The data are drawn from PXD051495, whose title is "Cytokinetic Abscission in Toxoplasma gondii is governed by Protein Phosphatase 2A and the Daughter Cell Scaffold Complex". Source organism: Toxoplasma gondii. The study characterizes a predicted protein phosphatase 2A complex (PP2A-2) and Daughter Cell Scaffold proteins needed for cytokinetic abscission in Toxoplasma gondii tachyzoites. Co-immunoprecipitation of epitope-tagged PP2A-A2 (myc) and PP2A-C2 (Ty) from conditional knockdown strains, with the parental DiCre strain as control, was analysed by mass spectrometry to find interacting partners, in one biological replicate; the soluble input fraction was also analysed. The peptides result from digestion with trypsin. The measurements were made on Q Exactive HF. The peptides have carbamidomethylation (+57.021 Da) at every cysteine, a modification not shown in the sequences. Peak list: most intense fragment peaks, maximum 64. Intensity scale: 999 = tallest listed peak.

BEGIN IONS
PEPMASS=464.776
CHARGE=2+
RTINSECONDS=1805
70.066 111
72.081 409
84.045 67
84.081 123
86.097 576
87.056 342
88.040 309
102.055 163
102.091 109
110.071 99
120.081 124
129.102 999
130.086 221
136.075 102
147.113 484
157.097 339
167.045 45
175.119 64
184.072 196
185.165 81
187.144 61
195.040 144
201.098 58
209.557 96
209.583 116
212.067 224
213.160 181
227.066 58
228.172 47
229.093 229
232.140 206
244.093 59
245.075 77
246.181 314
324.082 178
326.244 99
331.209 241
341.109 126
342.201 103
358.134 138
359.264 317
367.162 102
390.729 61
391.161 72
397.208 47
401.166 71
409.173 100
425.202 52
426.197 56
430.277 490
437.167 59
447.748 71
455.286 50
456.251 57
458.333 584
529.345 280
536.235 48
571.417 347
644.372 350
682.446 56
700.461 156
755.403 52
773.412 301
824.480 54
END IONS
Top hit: NNEIVLVK
Estimated confidence: secure
Protein match: Protein disulfide-isomerase (pdi, Q9BLM8)
Organism: Toxoplasma gondii
Order not fixed by the main ion series: none
Identified fragments: imm V 72.081, imm E-H2O 84.045, imm K-NH3 84.081, imm L/I 86.097, a1 87.056, imm E 102.055, y1-H2O 129.102, y1-NH3 130.086, y1 147.113, a2 201.098, b2-NH3 212.067, y2-H2O 228.172, b2 229.093, y2 246.181, internal-IVL 326.244, b3-NH3 341.109, internal-EIV 342.201, b3 358.134, y3 359.264, internal-EIVL 455.286, y4 458.333, y5 571.417, y6-H2O 682.446, y6 700.461
Likely co-fragmented peptide: GVEDVVVGR/2 at m/z 465.26, with b2 157.097, y1 175.119, y2 232.140, y3 331.209, b4 401.166, y4 430.277, y5 529.345, y6 644.372, y7 773.412